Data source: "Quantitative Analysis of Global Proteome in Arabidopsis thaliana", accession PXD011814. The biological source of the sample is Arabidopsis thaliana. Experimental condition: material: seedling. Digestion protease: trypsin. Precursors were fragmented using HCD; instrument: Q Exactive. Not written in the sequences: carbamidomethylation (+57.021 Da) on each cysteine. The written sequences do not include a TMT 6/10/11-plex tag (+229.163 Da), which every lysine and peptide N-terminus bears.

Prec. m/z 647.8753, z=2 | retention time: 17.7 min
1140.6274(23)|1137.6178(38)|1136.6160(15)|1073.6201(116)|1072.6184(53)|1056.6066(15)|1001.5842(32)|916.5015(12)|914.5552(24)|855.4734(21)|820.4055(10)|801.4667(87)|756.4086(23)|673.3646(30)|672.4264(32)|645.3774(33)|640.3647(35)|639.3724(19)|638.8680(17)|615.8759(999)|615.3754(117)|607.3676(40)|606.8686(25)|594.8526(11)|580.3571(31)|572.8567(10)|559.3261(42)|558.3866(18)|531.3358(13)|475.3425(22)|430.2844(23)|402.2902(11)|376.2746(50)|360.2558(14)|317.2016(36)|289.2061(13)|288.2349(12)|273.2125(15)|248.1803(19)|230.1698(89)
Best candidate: SLENM[+15.9949]VK
Chance of being right: 0.90
Close rivals: none
Modifications: oxidation on M5
Elemental formula: C50[13C]8H101N11[15N]2O17S
Calculated monoisotopic mass: 1293.7368 Da
Precursor error: -0.6 ppm
Bond coverage: 6 of 6
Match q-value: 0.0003
Source protein: Protein DJ-1 homolog A (DJ1A, Q9FPF0)
Organism: Arabidopsis thaliana
Measured neutral mass: 1293.736 Da
Stretches of unproven order: none
Ions assigned: 615.8759 -> precursor-CH4SO^2, 230.1698 -> intact tag, 801.4667 -> y5-CH4SO, 376.2746 -> y1, 559.3261 -> b3, 317.2016 -> b1, 645.3774 -> a4, 672.4264 -> y4-CH4SO, 673.3646 -> b4, 430.2844 -> b2, 756.4086 -> b5-CH4SO, 475.3425 -> y2, 855.4734 -> b6-CH4SO, 639.3724 -> precursor-H2O^2+i, 638.8680 -> precursor-H2O^2, 531.3358 -> a3, 289.2061 -> a1, 402.2902 -> a2, 820.4055 -> b5